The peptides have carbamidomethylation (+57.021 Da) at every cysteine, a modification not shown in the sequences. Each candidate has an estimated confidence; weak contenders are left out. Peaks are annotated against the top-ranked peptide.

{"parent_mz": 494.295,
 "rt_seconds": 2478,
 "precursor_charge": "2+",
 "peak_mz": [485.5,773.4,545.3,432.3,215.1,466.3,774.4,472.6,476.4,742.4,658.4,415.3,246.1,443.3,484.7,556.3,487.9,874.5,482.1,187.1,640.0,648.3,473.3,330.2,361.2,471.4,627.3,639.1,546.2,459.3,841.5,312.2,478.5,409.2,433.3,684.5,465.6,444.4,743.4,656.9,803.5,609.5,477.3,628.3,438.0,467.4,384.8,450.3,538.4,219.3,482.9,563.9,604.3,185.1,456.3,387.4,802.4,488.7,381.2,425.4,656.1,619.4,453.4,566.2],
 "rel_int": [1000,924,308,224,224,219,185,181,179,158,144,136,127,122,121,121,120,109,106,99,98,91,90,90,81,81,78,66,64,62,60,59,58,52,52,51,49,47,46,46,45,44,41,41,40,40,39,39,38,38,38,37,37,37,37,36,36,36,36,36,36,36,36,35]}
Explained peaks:
  246.1 y2 +VK
  361.2 y3 +D
  432.3 y4 +A
  545.3 y5 +L
  658.4 y6 +I
  773.4 y7 +D
  874.5 y8 +T
  215.1 b2 +LT
  330.2 b3 +D
  443.3 b4 +I
  556.3 b5 +L
  742.4 b7 +AD
  841.5 b8 +V
  312.2 b3-18
  538.4 b5-18
  187.1 a2
  415.3 a4 or y4-17
  485.5 prec-18^2
  433.3 y4 isotope
  444.4 b4 isotope
  546.2 y5 isotope
  743.4 b7 isotope
  774.4 y7 isotope
ID: LTDILADVK (confident, 99%)
PTMs: none; Calculated monoisotopic mass: 986.5648 Da; Cleavages seen: 8 of 8; Neutral mass: 986.575 Da; Peptide ends: one end was not made by the enzyme; Order taken from the database: none

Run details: Experimental condition: run type: standard; material: synthetic tryptic peptide pool. MS/MS on Orbitrap Fusion ETD, fragmentation by CID. Fragment tolerance: 0.5 m/z. These are synthetic peptides, not a digest.